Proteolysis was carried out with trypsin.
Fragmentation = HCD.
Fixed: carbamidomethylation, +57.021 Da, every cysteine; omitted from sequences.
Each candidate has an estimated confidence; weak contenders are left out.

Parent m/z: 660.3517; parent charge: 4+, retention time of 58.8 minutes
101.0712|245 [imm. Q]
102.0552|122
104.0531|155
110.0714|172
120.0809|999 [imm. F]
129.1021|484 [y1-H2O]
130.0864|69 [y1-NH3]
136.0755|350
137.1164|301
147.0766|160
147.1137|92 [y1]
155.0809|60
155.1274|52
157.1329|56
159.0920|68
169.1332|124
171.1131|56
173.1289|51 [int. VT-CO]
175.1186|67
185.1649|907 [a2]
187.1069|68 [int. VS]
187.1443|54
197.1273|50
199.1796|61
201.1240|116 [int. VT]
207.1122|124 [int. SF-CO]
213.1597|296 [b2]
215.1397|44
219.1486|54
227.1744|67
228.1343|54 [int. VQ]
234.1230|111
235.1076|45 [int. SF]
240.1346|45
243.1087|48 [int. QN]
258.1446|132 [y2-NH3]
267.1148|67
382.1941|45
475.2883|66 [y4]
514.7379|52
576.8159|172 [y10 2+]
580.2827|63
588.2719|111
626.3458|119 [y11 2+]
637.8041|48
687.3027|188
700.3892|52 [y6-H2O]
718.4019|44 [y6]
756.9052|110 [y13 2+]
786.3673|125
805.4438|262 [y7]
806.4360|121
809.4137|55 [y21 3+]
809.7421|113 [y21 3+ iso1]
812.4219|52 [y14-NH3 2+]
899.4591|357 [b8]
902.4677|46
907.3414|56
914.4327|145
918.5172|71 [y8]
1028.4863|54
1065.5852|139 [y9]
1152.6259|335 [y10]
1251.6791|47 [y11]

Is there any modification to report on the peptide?
None.

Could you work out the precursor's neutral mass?
By the relation M = (m/z − 1.00728) × 4, M is 2637.378 Da.

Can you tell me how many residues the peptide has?
23 residues long.

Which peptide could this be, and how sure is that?
LVTQRDADVQNFVSFISKDSIQK (confidence 99%)

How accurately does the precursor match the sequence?
Calculated m/z: 660.3513; error: +0.6 ppm.